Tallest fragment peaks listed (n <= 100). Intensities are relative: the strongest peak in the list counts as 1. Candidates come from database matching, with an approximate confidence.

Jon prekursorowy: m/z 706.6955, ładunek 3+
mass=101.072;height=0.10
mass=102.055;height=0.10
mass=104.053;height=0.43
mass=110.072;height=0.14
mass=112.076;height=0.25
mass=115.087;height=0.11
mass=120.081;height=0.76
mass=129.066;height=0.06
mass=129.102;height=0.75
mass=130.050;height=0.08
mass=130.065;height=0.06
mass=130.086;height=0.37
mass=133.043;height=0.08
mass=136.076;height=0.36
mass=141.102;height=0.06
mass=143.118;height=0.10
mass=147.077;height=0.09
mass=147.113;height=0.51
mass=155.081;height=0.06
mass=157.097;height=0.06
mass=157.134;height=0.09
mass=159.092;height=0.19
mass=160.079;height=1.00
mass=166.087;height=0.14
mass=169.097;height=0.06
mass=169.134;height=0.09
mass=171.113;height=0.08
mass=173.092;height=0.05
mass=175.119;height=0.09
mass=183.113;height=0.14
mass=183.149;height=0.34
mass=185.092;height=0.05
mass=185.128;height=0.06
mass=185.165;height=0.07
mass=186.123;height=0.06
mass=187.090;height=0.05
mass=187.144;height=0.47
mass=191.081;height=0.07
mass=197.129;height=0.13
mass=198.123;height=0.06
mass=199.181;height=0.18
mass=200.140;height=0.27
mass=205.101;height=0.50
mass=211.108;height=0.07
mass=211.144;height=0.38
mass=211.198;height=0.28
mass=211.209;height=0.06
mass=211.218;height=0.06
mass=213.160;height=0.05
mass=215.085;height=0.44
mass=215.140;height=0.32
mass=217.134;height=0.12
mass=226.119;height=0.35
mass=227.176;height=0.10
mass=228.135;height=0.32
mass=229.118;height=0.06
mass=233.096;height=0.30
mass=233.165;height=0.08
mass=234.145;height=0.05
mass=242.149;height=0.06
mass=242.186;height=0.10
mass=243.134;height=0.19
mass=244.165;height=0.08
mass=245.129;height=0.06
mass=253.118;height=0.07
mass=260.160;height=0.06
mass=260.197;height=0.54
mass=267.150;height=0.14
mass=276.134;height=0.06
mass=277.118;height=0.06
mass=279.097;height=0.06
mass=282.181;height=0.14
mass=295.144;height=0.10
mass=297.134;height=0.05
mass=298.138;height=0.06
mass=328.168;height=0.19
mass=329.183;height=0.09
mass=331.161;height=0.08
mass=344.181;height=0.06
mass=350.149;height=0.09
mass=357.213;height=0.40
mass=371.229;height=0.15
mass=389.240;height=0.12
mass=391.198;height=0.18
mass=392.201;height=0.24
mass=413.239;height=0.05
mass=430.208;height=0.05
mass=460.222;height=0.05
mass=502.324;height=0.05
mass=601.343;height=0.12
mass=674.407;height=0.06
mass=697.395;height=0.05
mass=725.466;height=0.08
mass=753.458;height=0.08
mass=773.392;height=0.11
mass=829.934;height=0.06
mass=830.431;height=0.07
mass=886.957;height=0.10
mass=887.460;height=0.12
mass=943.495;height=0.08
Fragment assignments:
y1 +K	147.113
y2 +I	260.197
y3 +E	389.240
y4 +I	502.324
y6 +AT	674.407
y10 2+	601.343
y13 2+ +NDD	773.392
y14 2+ +I	829.934
y15 2+ +N	886.957
y16 2+ +L	943.495
b2 +MT	233.096
b4 +LN	460.222
y1-H2O	129.102
y1-NH3	130.086
y2-H2O	242.186
y3-H2O	371.229
b2-H2O	215.085
b3-H2O	328.168
a2	205.101
TLN internal	329.183
TIE internal	344.181
E immonium	102.055
M immonium	104.053
y14 2+ 13C	830.431
y15 2+ 13C	887.460
Interpretation: MTLNINDDEREIATIEIK
Match probability: 99%
Elemental formula: C89H152N24O33S | Calculated mass: 2117.0674 Da | Intensity explained: 33% | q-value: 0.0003 | Stretches of unproven order: M1-T2, N6-D8, E9-I12, A13-T14

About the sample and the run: This one is from Macrostomum lignano. Sample conditions: strain: DV1. The proteins were cleaved with trypsin. Spectra were recorded on Q Exactive using HCD fragmentation.